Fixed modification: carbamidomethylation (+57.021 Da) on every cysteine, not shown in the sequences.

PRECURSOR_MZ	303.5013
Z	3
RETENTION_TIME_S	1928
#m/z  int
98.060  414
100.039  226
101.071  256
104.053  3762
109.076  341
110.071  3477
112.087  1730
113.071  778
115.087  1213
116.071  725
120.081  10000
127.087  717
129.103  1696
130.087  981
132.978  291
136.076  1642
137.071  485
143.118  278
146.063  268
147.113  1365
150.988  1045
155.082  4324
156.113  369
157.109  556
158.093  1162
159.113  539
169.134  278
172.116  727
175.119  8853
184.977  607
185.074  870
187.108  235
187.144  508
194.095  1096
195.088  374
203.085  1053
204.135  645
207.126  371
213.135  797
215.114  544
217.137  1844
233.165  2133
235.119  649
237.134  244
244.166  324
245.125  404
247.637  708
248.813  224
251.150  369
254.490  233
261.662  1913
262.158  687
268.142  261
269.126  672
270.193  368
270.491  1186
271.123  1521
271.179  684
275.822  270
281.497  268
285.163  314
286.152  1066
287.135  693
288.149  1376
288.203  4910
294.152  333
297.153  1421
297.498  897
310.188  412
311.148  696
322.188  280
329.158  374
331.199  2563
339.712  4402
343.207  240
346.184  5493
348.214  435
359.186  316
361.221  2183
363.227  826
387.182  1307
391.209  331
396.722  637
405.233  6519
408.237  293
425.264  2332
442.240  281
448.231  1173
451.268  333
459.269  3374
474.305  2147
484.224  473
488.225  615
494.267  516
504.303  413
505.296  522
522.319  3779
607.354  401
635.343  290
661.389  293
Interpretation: [Acetyl]-GMRPHLR - 90%
Mods: acetylation on the N-terminus
Elemental formula: C38H65N15O9S
Precursor error: +1.1 ppm
Share of listed intensity explained: 47%
Assignments: y1+ = 175.119, y2+ = 288.203, y3+ = 425.264, y3++ = 213.135, y4+ = 522.319, y4++ = 261.662, y5++ = 339.712, y6++ = 405.233, y6+++ = 270.491, b1+ = 100.039, b3+ = 387.182, b3++ = 194.095, b5++ = 311.148, y1-H2O+ = 157.109, y1-NH3+ = 158.093, y2-H2O+ = 270.193, y2-NH3+ = 271.179, y3-NH3+ = 408.237, y4-H2O+ = 504.303, y5-NH3+ = 661.389, y5-NH3++ = 331.199, y6-NH3++ = 396.722, a2+ = 203.085, a3+ = 359.186, precursor-H2O+++ = 297.498, internal PH-CO = 207.126, internal PH = 235.119, internal HL = 251.150, internal MR = 288.149, imm(M) = 104.053, imm(H) = 110.071, imm(R-NH3) = 112.087

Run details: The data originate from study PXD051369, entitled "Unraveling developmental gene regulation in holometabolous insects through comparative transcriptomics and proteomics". Source species: Bombyx mori. Recorded for this sample: material: whole animal; time: pupa, day 3 post-pupation; stage: pupa. Digestion was done with trypsin. How were the spectra acquired? On Orbitrap Exploris 480, using HCD.